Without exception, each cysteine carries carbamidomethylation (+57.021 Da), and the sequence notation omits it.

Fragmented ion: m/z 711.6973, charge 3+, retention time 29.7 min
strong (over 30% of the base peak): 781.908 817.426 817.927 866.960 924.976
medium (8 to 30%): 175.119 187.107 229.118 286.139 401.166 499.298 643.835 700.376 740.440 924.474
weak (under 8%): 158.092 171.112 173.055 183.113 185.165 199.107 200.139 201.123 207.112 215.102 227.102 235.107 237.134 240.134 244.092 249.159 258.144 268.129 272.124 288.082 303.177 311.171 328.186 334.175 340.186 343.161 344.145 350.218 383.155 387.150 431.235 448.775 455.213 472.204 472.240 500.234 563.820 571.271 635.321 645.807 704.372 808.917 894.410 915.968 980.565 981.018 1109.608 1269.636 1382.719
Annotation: 158.092 [y1-NH3], 171.112 [internal VA], 173.055 [b2], 175.119 [y1], 187.107 [internal DV-CO], 201.123 [internal DL-CO], 207.112 [internal AY-CO], 215.102 [internal DV], 229.118 [internal DL], 235.107 [internal AY], 258.144 [a3], 268.129 [b3-H2O], 286.139 [b3], 303.177 [y3], 328.186 [internal LDV], 334.175 [internal VAY], 344.145 [internal DLD], 383.155 [b4-H2O], 401.166 [b4], 431.235 [y4], 448.775 [y8++], 472.240 [a5], 499.298 [y9++], 500.234 [b5], 563.820 [y10++], 571.271 [b6], 635.321 [y11-NH3++], 643.835 [y11++], 700.376 [y12++], 740.440 [y7], 781.908 [y13++], 808.917 [y14-NH3++], 817.426 [y14++], 817.927 [y14++ 13C], 866.960 [y15++], 924.474 [y16++], 924.976 [y16++ 13C], 980.565 [y9-NH3], 981.018 [y17++], 1109.608 [y10-NH3], 1269.636 [y11-NH3], 1382.719 [y12-NH3]
Best candidate: GDLDVAYLCETRPVLQGAR - 0.99
Monoisotopic mass: 2132.0684 Da
Matched intensity: 90%
Backbone bonds with an ion: 14 of 18
Species: Coprothermobacter proteolyticus
Neutral mass: 2132.070 Da

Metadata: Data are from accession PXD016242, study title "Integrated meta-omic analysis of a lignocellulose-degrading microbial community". The sample: organism: SEM1b microbial consortium (Ruminiclostridium thermocellum, Coprothermobacter proteolyticus, Methanothermobacter thermautotrophicus and others); material: cells from culture; medium: spruce cellulose medium; time: 13 h. Cleavage enzyme: trypsin. Note that the data were acquired on Q Exactive with HCD fragmentation.